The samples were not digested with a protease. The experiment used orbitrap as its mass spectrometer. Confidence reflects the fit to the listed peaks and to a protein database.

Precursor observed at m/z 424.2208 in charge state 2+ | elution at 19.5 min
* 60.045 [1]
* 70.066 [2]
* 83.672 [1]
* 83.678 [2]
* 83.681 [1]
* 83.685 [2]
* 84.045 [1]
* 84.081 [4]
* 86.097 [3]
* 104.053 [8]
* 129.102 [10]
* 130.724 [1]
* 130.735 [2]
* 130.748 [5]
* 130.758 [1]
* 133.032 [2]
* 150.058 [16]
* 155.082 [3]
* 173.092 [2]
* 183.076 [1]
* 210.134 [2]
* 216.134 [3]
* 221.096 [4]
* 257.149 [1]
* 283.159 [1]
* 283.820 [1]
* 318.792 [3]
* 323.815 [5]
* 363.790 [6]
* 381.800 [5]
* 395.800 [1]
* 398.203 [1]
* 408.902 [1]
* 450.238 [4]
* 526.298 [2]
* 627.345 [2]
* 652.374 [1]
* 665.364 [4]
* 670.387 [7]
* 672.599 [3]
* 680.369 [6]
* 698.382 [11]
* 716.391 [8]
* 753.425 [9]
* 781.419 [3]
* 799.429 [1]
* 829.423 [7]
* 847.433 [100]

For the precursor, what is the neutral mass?
846.427 Da [(m/z − 1.00728) × 2].

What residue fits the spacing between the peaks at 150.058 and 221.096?
It works out to 71.038, which fits alanine (A) (residue mass 71.037).

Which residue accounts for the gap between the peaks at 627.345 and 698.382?
The gap is 71.037, which matches alanine (A), residue mass 71.037.

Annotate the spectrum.
  150.058 y1
  221.096 y2
  450.238 y4
  665.364 y6
  183.076 b2
  398.203 b4
  526.298 b5
  627.345 b6
  698.382 b7
  680.369 b7-H2O
  84.045 a1
  155.082 a2
  670.387 a7
  847.433 precursor
  60.045 imm. S
  84.081 imm. K-NH3
  104.053 imm. M

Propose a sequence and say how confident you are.
(-17.03)-QASKKTAM (confidence 0.99)

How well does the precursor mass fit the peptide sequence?
The error is +0.1 ppm, given a calculated m/z of 424.2207.

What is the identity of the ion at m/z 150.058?
The annotation at m/z 150.058 is y1, which stands for the last residue (M), charge 1+.

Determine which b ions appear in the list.
b2, b4, b5, b6 and b7.

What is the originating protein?
Large ribosomal subunit protein eL24 (RPL24, P83731), residues 120 to 127.